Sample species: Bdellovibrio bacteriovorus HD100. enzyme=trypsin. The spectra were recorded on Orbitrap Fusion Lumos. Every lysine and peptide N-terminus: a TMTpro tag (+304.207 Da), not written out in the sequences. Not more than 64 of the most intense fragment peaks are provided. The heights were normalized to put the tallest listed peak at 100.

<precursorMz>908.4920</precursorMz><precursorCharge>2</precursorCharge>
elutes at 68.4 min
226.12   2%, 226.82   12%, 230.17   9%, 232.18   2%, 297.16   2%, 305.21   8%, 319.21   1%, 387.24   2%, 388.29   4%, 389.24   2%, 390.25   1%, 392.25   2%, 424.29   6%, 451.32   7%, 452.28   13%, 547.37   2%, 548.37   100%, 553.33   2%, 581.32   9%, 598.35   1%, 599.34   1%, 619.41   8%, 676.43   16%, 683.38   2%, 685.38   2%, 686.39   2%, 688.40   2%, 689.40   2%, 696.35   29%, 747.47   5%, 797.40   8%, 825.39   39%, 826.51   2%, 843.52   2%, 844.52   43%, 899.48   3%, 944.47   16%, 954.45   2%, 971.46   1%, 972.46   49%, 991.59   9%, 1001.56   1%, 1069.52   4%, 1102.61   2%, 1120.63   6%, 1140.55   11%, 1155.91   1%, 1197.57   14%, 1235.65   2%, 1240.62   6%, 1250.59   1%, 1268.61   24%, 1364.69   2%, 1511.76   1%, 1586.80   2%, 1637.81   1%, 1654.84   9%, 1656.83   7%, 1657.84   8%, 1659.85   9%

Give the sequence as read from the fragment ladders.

Precursor m/z 908.4920 at 2+ works out to 1814.969 Da neutral mass.

Take water plus a proton (19.018) as the start and read the y series from the C-terminus:
y1 451.32: +432.30 = K(+304.21)
y2 548.37: +97.05 = P
y3 619.41: +71.04 = A
y4 676.43: +57.02 = G
y5 747.47: +71.04 = A
y6 844.52: +97.05 = P
y7 991.59: +147.07 = F
y8 1120.63: +129.04 = E
y9 1235.65: +115.02 = D
y10 1364.69: +129.04 = E
Interval from the last y ion to the full peptide (MH+): 451.29 = F with the terminal +304.21

b series, N-terminal end first, starting from the mass of a proton (1.007):
b1 452.28: +451.27 = F with the terminal +304.21
b2 581.32: +129.04 = E
b3 696.35: +115.03 = D
b4 825.39: +129.04 = E
b5 972.46: +147.07 = F
b6 1069.52: +97.06 = P
b7 1140.55: +71.03 = A
b8 1197.57: +57.02 = G
b9 1268.61: +71.04 = A
How far from the last b ion to MH+ minus water? 529.36 = a gap that fits K(+304.21) + P (order open)

Peptide: FEDEFPAGAPK | calculated mass: 1814.970 Da.

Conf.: 0.99
Annotated peaks:
548.37: y2
972.46: b5
844.52: y6
825.39: b4
696.35: b3
1268.61: b9
676.43: y4
944.47: a5
1197.57: b8
452.28: b1
1140.55: b7
991.59: y7
581.32: b2
797.40: a4
619.41: y3
305.21: intact tag
451.32: y1
1240.62: a9
424.29: a1
1120.63: y8
747.47: y5
1069.52: b6
899.48: precursor-H2O²⁺
553.33: a2
1364.69: y10
954.45: b5-H2O
1235.65: y9
297.16: internal PAGA
1102.61: y8-H2O
226.12: internal PAG
1250.59: b9-H2O